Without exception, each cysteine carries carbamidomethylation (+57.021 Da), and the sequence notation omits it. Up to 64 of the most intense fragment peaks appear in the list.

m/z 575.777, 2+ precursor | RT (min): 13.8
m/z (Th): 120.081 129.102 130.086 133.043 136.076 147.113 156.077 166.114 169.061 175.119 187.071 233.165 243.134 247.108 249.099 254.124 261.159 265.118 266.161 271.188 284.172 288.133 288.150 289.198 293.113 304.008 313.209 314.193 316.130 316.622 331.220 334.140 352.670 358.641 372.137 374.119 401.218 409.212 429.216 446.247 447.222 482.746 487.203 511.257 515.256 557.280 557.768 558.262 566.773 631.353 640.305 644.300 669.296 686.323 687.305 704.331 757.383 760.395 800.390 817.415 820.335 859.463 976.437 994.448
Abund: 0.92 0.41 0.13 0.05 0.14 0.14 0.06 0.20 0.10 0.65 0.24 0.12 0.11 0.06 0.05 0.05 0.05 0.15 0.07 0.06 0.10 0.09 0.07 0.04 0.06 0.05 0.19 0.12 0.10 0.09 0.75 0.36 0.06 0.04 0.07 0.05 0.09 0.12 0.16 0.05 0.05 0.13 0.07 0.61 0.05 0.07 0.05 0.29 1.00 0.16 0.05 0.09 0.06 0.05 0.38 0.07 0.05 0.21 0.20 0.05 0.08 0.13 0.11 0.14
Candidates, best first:
1. EGFLEEDRR	99%
Explained intensity: 67%
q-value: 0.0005
Peak labels:
120.081	F immonium
169.061	b2-H2O
175.119	y1
187.071	b2
233.165	internal-FL-CO
243.134	internal-LE
261.159	internal-FL
288.150	y4²⁺
313.209	y2-H2O
314.193	y2-NH3
316.130	b3-H2O
331.220	y2
334.140	b3
352.670	y5²⁺
374.119	internal-EED
409.212	y6²⁺
429.216	b4-H2O
446.247	y3
447.222	b4
482.746	y7²⁺
487.203	internal-LEED
511.257	y8²⁺
557.280	y4-H2O
566.773	prec-H2O²⁺
686.323	y5-H2O
687.305	b6-H2O
704.331	y5
800.390	y6-NH3
817.415	y6
820.335	b7
976.437	b8

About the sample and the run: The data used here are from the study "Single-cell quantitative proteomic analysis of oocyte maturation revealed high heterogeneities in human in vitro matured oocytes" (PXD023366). The biological source of the sample is Homo sapiens. The sample: material: oocyte (single cell); time: germinal vesicle stage; treatment: none (immature). Protein cleavage by trypsin. Instrument: Q Exactive HF; fragmentation: HCD.